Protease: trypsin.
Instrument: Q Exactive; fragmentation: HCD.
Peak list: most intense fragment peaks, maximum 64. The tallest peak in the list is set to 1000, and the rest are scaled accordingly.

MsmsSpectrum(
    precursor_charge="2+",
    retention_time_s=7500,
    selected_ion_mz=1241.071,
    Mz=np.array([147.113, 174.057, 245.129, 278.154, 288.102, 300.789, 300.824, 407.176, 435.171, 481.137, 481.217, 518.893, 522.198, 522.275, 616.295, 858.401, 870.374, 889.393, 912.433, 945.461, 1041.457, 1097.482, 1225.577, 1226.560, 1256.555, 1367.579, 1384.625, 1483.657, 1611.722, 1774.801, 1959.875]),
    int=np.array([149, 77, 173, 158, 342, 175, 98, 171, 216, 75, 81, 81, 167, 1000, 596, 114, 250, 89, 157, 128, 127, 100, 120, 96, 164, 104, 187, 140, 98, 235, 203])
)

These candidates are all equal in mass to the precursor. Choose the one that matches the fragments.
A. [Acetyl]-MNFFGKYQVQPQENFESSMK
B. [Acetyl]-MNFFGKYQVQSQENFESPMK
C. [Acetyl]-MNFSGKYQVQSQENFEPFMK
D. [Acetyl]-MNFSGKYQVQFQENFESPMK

[Acetyl]-MNFSGKYQVQSQENFEPFMK, choice C. Ion matches (b and y): 5 for A, 5 for B, 16 for C and 12 for D.

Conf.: very high, 99%
Peak identities: 147.113 = y1, 278.154 = y2, 522.275 = y4, 912.433 = y7, 1041.457 = y8, 1256.555 = y10, 1384.625 = y11, 1611.722 = y13, 1774.801 = y14, 174.057 = b1, 288.102 = b2, 435.171 = b3, 522.198 = b4, 870.374 = b7, 1225.577 = b10, 1959.875 = b16, 1367.579 = y11-NH3, 407.176 = a3, 245.129 = internal PF